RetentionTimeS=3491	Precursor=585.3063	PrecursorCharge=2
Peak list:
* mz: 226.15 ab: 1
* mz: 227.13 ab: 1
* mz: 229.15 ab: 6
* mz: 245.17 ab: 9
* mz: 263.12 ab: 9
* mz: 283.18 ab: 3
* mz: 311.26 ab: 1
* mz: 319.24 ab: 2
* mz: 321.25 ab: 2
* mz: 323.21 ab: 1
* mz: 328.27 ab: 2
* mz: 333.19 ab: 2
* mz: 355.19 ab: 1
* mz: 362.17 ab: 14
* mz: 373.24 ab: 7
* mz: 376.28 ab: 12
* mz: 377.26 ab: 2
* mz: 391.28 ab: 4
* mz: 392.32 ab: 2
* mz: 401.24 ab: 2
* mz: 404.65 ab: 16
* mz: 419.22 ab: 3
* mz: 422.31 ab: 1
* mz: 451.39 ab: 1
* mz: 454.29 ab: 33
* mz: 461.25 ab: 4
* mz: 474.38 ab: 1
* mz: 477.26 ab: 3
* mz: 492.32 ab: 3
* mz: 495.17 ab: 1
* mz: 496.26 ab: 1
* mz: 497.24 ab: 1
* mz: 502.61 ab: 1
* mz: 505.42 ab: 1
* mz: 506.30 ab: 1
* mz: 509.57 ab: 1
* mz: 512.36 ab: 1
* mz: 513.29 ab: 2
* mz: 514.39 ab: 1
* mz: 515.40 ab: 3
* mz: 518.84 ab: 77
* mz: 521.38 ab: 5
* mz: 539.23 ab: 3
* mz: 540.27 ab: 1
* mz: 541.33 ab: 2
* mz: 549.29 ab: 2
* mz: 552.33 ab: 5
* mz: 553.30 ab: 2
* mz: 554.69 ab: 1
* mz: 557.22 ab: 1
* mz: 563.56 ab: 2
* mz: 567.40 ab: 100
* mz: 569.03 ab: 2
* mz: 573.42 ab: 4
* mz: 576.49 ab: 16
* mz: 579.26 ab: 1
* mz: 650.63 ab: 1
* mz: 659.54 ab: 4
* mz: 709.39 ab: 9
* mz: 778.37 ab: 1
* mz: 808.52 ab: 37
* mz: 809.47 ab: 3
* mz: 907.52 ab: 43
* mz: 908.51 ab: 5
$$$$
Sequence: (tmtpro)-SM(ox)GLVVED
Probability: 0.98
Modified residues: a TMTpro tag on the N-terminus and oxidation on M2 | Chemical formula: C43[13C]7H85N9[15N]2O18S | Theoretical neutral mass: 1168.5970 Da | Mass error: +0.9 ppm | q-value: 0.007 | Neutral mass: 1168.598 Da | Order taken from the database: S1-M2, G3-L4, E7-D8
Matched peaks:
ion	m/z
b6	907.52
b5	808.52
p-H2O²⁺	576.49
y3	362.17
y2-H2O	245.17
b4	709.39
y2	263.12
b6+i	908.51
b2-H2O	521.38
y4	461.25
b5+i	809.47
b2	539.23

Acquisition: Digestion was done with trypsin. Tandem mass spectra were obtained on Orbitrap Fusion Lumos by means of CID fragmentation. Low-resolution MS/MS; allow 0.5 m/z on fragment masses.